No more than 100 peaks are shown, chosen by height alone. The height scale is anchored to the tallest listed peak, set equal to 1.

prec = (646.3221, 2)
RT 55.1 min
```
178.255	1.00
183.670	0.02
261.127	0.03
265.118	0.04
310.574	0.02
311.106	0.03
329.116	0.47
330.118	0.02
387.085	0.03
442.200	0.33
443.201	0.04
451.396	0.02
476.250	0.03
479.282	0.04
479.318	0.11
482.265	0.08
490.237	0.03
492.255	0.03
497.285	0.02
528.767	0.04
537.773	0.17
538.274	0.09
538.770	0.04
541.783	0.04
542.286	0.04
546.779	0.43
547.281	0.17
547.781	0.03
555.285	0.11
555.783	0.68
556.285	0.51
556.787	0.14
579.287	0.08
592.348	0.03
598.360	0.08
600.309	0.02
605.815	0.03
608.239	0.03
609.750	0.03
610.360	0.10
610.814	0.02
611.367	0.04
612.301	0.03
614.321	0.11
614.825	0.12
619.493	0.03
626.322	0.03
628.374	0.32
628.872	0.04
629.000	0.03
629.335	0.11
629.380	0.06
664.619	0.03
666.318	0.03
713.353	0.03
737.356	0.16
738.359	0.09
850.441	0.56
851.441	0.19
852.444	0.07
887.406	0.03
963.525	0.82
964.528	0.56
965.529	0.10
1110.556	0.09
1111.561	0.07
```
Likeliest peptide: RTFSSSALLM[Oxidation]Y 99%
PTMs: oxidation on M10
Monoisotopic mass: 1290.6278 Da
Error: +1.4 ppm
Matched intensity: 69%
Bonds covered: 7 of 10
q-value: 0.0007
Protein match: Laminin subunit alpha-2 (LAMA2, P24043)
Position in protein: 2369-2379
Taxon: Homo sapiens
Ions assigned: int. LM[Oxidation] = 261.127; y2-CH4SO+ = 265.118; y2-H2O+ = 311.106; y2+ = 329.116; y2+ M+1 = 330.118; y3+ = 442.200; y3+ M+1 = 443.201; b9++ = 482.265; b4+ = 492.255; b10-H2O++ = 546.779; b10-H2O++ M+1 = 547.281; b10-H2O++ M+2 = 547.781; y4+ = 555.285; b10++ = 555.783; b10++ M+1 = 556.285; b10++ M+2 = 556.787; b5+ = 579.287; precursor-CH4SO++ = 614.321; precursor-CH4SO++ M+1 = 614.825; y5+ = 626.322; b6+ = 666.318; y6+ = 713.353; b7+ = 737.356; b7+ M+1 = 738.359; b8+ = 850.441; b8+ M+1 = 851.441; b8+ M+2 = 852.444; b9+ = 963.525; b9+ M+1 = 964.528; b9+ M+2 = 965.529; b10+ = 1110.556; b10+ M+1 = 1111.561

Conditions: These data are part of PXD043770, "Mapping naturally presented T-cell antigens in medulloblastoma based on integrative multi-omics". Material from Homo sapiens was analysed. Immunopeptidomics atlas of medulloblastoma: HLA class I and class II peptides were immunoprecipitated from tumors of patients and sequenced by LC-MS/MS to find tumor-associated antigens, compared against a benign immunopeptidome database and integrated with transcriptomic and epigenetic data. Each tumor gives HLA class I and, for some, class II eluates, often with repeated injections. The sample: material: brain tumor tissue; clinical group: medulloblastoma; extract: HLA class I immunoprecipitation (W6/32). Sample preparation did not include digestion with a protease. Acquisition details: instrument Orbitrap Fusion Lumos, fragmentation CID.